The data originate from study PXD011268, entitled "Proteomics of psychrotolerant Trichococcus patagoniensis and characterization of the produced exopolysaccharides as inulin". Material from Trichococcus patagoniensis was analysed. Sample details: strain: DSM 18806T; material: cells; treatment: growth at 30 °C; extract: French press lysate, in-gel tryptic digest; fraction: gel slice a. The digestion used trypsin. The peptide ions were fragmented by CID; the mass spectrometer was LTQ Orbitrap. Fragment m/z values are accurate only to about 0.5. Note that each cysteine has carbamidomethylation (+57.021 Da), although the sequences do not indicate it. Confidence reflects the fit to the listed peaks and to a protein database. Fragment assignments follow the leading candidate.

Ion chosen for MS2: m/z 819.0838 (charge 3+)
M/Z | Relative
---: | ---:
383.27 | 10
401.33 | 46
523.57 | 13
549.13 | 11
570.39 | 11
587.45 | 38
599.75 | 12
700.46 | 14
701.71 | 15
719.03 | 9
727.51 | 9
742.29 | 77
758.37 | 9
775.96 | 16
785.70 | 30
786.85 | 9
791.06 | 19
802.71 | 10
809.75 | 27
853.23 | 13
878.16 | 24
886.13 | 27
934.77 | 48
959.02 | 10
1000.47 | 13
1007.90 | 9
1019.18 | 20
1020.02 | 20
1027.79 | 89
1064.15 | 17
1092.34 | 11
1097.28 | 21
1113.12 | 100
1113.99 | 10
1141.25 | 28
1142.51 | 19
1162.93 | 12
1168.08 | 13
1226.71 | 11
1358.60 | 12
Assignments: y(3) +PER = 401.33, y(4) +W = 587.45, y(5) +L = 700.46, y(11) = 1358.60, y(18)^2 = 1007.90, y(20)^2 +PI = 1113.12, b(18)^2 = 934.77, b(19)^2 +W = 1027.79, b(21)^2 +PE = 1141.25, y(3)-H2O = 383.27, y(4)-NH3 = 570.39, b(19)-H2O^2 = 1019.18, b(15)^2 or y(21)^3 = 785.70
Ranked matches:
  TEPIGNGKDGQPVYLADLWPER | 0.90
PTMs: none
Calculated mass: 2454.2179 Da
Share of listed intensity explained: 50%
Bonds covered: 7 of 21
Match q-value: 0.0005
From protein: Aconitate hydratase (C8U37_101223, A0A2T5IRD3)
Measured neutral mass: 2454.230 Da